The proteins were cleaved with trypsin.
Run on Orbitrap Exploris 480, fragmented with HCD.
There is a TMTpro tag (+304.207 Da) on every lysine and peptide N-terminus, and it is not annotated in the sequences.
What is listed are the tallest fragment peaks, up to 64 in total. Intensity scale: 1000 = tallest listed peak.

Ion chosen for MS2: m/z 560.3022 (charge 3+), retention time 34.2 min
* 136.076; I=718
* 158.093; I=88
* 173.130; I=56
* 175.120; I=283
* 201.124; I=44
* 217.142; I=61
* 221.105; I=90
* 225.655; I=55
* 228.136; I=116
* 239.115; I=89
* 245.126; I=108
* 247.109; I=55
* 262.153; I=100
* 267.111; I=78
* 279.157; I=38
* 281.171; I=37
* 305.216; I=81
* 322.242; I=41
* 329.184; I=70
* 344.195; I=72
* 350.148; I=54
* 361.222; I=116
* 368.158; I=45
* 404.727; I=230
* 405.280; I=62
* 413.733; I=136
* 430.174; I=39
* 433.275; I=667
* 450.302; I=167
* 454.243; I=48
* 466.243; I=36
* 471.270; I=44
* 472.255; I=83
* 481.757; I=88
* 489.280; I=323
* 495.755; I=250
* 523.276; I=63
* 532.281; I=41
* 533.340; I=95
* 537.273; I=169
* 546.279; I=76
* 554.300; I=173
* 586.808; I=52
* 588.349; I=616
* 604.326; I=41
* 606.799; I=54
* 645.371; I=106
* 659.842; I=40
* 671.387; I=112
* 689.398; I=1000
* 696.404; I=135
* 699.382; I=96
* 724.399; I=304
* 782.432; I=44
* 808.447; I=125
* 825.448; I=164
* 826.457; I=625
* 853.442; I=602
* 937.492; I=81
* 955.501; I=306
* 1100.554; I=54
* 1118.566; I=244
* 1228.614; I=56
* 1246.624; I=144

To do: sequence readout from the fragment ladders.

The precursor is at m/z 560.3022, its charge is 3+, and its neutral mass is 1677.885 Da.

y ions in order from the C-terminus, measured from water plus a proton (19.018):
y1 175.120: +156.102 = R
y2 262.153: +87.033 = S
y3 361.222: +99.069 = V
y4 489.280: +128.058 = Q
y5 588.349: +99.069 = V
y6 689.398: +101.049 = T
y7 826.457: +137.059 = H
y8 955.501: +129.044 = E
y9 1118.566: +163.065 = Y
y10 1246.624: +128.058 = Q
Between the last y ion and the whole peptide (MH+): 432.27 = Q with the terminal +304.21

b ladder (N-terminus first), start = proton (1.007):
b1 433.275: +432.268 = Q with the terminal +304.21
b3 724.399: +291.124 = a gap that may be Q + Y (this step gives no order)
b4 853.442: +129.043 = E

For the matched peptide, QQYEHTVQVSR, the calculated mass is 1677.876 Da.

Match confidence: 0.99
Peak annotations: 689.398 y6, 136.076 imm Y, 433.275 b1, 826.457 y7, 588.349 y5, 853.442 b4, 489.280 y4, 955.501 y8, 724.399 b3, 175.120 y1, 495.755 b5++, 1118.566 y9, 404.727 y7-H2O++, 554.300 parent-H2O+++, 537.273 b6-H2O++, 825.448 a4, 1246.624 y10, 413.733 y7++, 696.404 a3, 808.447 y7-H2O, 361.222 y3, 228.136 int VQ, 671.387 y6-H2O, 245.126 y2-NH3, 262.153 y2, 533.340 a2, 221.105 int HT-H2O, 239.115 int HT, 158.093 y1-NH3, 472.255 y4-NH3, 305.216 whole tag, 937.492 y8-H2O, 267.111 int EH, 546.279 b6++, 344.195 y3-NH3, 329.184 int TVQ, 405.280 a1, 173.130 int TV-CO, 1228.614 y10-H2O, 1100.554 y9-H2O, 350.148 int EHT-H2O, 586.808 b7-H2O++, 368.158 int EHT, 201.124 int TV, 471.270 y4-H2O, 659.842 b8++, 430.174 int YEH, 466.243 int HTVQ